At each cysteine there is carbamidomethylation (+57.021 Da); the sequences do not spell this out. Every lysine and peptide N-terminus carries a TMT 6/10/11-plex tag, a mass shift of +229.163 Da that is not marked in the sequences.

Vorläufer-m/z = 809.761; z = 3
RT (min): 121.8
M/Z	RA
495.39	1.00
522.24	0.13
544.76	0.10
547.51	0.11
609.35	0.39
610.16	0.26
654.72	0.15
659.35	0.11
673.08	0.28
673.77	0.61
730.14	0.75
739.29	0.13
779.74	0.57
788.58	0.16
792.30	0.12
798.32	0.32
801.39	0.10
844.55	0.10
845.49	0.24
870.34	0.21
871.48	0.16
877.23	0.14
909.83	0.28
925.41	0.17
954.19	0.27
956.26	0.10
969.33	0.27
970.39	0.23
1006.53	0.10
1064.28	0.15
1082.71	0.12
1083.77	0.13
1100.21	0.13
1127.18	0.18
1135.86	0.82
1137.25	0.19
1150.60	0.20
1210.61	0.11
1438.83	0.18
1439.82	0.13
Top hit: ASEKDVEQIVMESFNSR [very strong, 99%]
Modifications: only the fixed ones; Calculated mass: 2426.2517 Da; Intensity explained: 54%; Bonds covered: 12 of 16; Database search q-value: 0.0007; Taxon: Paratrimastix pyriformis; Neutral mass: 2426.261 Da; Residues whose order the peaks leave open: S2-E3, K4-D5, S13-N15
Ion assignments: 495.39 -> b5++, 544.76 -> b6++, 609.35 -> b7++, 673.77 -> b8++, 730.14 -> b9++, 739.29 -> y6+, 779.74 -> b10++, 870.34 -> y7+, 909.83 -> b12++, 956.26 -> y14++, 969.33 -> y8+, 1064.28 -> y16++, 1083.77 -> b15++, 1127.18 -> b16++, 1210.61 -> y10+, 1438.83 -> y12+, 1439.82 -> y12+ isotope

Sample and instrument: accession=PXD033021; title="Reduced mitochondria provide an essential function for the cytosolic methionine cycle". The sample is from Paratrimastix pyriformis. Recorded for this sample: material: cells; tmt channels: differential centrifugation subcellular fractions (LOPIT). Protease: trypsin. Acquired on Orbitrap Fusion with CID. MS2 resolution: low (0.5 m/z tolerance).